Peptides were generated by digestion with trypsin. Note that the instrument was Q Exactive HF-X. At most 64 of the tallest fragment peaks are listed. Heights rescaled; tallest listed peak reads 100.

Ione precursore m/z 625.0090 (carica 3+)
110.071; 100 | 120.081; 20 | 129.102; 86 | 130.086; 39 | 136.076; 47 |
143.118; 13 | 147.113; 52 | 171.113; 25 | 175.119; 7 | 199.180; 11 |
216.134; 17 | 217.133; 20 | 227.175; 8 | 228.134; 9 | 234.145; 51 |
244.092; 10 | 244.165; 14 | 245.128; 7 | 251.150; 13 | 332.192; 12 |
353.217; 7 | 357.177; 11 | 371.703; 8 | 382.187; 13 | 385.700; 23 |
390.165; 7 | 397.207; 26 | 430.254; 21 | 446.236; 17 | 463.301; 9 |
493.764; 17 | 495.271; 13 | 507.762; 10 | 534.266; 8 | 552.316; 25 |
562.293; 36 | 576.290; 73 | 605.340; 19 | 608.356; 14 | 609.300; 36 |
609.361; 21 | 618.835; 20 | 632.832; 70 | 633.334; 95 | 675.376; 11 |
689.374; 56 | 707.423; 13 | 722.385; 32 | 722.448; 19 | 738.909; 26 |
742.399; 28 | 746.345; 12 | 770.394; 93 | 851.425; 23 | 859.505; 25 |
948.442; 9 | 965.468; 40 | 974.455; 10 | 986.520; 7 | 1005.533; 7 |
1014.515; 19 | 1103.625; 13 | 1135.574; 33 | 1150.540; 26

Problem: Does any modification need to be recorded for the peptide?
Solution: No, none to report.

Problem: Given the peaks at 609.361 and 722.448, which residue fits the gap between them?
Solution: Spacing 113.087 -> leucine or isoleucine (L/I), residue mass 113.084.

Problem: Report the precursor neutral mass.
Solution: Taking the proton mass 1.00728 off the m/z and then multiplying by 3 gives 1872.005 Da.

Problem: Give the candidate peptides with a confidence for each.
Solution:
1. DRVYVHPFHLLVYSK: 99%

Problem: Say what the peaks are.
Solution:
110.071: imm(H)
120.081: imm(F)
129.102: y(1)-H2O
130.086: y(1)-NH3
136.076: imm(Y)
147.113: y(1)
199.180: LL-CO internal
216.134: y(2)-H2O
217.133: PF-CO internal
227.175: LL internal
234.145: y(2)
245.128: PF internal
251.150: HL internal
382.187: HPF internal
385.700: b(6)^2+
397.207: y(3)
430.254: y(7)^2+
463.301: HLLV internal
495.271: y(8)-NH3^2+
507.762: b(8)^2+
534.266: b(4)
552.316: y(9)^2+
576.290: b(9)^2+
605.340: a(5)
608.356: PFHLL internal
609.361: y(5)
632.832: b(10)^2+
633.334: b(5)
689.374: b(11)^2+
707.423: PFHLLV internal
722.448: y(6)
738.909: b(12)^2+
742.399: a(6)
770.394: b(6)
859.505: y(7)
986.520: a(8)
1014.515: b(8)
1103.625: y(9)

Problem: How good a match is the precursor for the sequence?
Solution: Error in ppm: +0.3 (calculated m/z 625.0088).

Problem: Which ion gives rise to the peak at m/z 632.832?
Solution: The peak at m/z 632.832 comes from b(10)^2+, that is, the first 10 residues (DRVYVHPFHL), charge 2+.

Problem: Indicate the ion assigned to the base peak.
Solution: The m/z 110.071 peak is imm(H), meaning the immonium ion of histidine.

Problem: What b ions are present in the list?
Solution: b4, b5, b6, b8, b9, b10, b11 and b12.